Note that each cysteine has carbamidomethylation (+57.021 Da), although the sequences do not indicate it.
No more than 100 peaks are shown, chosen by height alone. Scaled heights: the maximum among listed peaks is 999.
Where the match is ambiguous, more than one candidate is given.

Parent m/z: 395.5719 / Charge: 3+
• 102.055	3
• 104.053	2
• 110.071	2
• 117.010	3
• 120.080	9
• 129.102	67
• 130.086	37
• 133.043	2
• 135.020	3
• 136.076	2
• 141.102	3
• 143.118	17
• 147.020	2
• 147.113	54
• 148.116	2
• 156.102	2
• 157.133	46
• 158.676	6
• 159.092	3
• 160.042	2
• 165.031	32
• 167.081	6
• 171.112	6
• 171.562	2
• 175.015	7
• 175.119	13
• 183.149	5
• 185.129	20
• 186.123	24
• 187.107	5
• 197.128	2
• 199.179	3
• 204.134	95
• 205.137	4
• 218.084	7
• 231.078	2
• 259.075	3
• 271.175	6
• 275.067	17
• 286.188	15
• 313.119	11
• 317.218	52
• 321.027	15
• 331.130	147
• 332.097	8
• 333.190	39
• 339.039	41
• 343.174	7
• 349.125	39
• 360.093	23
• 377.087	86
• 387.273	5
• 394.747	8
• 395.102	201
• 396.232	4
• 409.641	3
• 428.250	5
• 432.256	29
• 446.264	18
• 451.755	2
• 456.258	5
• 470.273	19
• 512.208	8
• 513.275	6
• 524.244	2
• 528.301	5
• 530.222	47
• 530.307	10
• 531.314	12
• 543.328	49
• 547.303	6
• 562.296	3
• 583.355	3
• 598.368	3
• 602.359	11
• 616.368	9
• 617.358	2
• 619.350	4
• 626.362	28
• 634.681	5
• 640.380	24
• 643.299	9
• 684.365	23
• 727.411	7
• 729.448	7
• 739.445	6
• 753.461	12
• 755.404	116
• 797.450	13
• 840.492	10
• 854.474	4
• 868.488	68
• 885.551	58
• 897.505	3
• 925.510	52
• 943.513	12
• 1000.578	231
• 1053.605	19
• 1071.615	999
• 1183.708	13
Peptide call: IADRLGLELGK [99%]
Molecular formula: C52H93N15O16 | Monoisotopic mass: 1183.6925 Da | Intensity explained: 59% | Backbone bonds with an ion: 10 of 10 | Observed mass: 1183.694 Da
What each peak is:
102.055 imm(E)
129.102 y1-H2O
130.086 y1-NH3
143.118 int(LG-CO)
147.113 y1
148.116 y1 isotope
157.133 a2
171.112 int(LG)
185.129 b2
186.123 y2-H2O
187.107 y2-NH3
204.134 y2
205.137 y2 isotope
317.218 y3
343.174 int(ADR)
428.250 y4-H2O
446.264 y4
456.258 b4
598.368 a6
616.368 y6
626.362 b6
729.448 y7
739.445 b7
840.492 a8
868.488 b8
885.551 y8
1000.578 y9
1053.605 y10-H2O
1071.615 y10

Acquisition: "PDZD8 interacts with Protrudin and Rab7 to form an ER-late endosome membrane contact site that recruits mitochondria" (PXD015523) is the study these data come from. Sampled organism(s): Homo sapiens. Sample conditions: strain: HCT116; material: cells; treatment: DSP crosslinking; extract: immunoprecipitation, on-bead tryptic digest. Enzymatic digestion was performed using trypsin. Acquisition instrument: Q Exactive Plus. These are deconvoluted peaks, so an ion of higher charge, the precursor included, can appear at its 1+ m/z.